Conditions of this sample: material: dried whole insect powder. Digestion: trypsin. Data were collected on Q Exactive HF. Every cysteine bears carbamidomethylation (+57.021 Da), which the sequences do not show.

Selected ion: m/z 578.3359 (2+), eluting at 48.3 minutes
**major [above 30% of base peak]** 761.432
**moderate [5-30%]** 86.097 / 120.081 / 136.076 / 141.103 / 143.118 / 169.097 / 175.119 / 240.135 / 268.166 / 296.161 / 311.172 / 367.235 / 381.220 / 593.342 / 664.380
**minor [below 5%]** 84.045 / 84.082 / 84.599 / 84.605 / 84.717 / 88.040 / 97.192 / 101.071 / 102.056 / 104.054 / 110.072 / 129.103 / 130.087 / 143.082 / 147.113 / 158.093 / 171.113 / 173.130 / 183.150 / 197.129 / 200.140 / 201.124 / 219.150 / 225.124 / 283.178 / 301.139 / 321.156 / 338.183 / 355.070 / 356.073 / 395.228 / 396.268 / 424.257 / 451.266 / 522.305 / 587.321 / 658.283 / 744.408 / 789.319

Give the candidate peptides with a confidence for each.
[Gln->pyro-Glu]-QLAVPAAALYR (high)

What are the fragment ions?
761.43 -> y7 | 86.10 -> immonium L/I | 143.12 -> internal-AV-CO | 381.22 -> y7²⁺ | 296.16 -> b3 | 593.34 -> y5 | 367.24 -> a4 | 664.38 -> y6 | 175.12 -> y1 | 169.10 -> internal-PA | 268.17 -> a3 | 141.10 -> internal-PA-CO | 311.17 -> internal-PAAA | 240.14 -> internal-PAA | 136.08 -> immonium Y | 522.31 -> y4 | 744.41 -> y7-NH3 | 424.26 -> internal-PAAAL | 197.13 -> a2 | 338.18 -> y2 | 395.23 -> b4 | 84.05 -> a1 | 451.27 -> y3 | 225.12 -> b2 | 587.32 -> internal-PAAALY | 321.16 -> y2-NH3 | 101.07 -> immonium Q | 158.09 -> y1-NH3 | 171.11 -> internal-AV | 143.08 -> internal-AA

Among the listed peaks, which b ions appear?
b2, b3 and b4.

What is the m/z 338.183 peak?
Identity of m/z 338.183: y2 - the last 2 residues (YR), charge 1+.